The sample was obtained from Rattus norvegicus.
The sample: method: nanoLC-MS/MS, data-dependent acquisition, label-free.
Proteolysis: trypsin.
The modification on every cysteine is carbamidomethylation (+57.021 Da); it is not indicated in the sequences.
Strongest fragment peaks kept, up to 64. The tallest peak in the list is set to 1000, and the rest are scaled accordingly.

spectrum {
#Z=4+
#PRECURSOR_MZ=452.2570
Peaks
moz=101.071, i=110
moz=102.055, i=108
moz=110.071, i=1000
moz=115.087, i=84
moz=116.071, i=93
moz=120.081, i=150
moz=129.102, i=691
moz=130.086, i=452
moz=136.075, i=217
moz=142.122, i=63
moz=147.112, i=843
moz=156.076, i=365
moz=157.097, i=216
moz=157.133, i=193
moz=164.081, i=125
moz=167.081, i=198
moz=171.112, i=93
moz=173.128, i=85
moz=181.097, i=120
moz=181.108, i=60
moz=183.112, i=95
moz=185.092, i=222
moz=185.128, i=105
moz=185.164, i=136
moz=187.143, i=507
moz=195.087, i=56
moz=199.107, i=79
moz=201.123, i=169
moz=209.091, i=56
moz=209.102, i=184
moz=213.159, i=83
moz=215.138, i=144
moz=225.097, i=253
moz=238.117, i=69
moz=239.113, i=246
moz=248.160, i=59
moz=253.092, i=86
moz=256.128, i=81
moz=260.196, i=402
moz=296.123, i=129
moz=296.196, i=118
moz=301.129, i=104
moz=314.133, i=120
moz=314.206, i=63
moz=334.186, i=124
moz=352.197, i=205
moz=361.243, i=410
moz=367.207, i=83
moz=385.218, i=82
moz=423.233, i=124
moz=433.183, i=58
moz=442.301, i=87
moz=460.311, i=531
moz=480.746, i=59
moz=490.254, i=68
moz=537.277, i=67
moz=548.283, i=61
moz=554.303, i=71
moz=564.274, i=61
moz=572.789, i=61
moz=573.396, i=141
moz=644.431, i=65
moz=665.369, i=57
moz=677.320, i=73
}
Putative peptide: LTHAGGKPSEPSAIVTIK, probability 0.99
Modifications: none
Molecular formula: C80H136N22O25
Monoisotopic mass: 1805.0047 Da
Bonds covered: 11 of 17
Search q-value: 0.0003
From protein: Alpha-1B-glycoprotein (A1bg, Q9EPH1)
Neutral mass: 1804.999 Da
Cleavage: one end was not made by the enzyme
Order not fixed by the main ion series: L1-T2, P8-S12
Annotated peaks: imm E 102.055, imm H 110.071, y1-H2O 129.102, y1-NH3 130.086, y1 147.112, internal PS-CO 157.097, internal AI-CO 157.133, internal PS-H2O 167.081, internal VT-CO 173.128, internal HA-CO 181.108, internal VT-H2O 183.112, internal PS 185.092, internal AI 185.128, internal IV-CO 185.164, a2 187.143, internal VT 201.123, internal HA 209.102, internal IV 213.159, b2 215.138, internal PSA-H2O 238.117, internal TH 239.113, internal PSA 256.128, y2 260.196, internal PSE-H2O 296.123, internal PSE 314.133, y6-NH3(2+) 314.206, b3-H2O 334.186, b3 352.197, y3 361.243, b4 423.233, y4-H2O 442.301, y4 460.311, b10-H2O(2+) 480.746, b6 537.277, b12-H2O(2+) 572.789, y5 573.396, y6 644.431, b7 665.369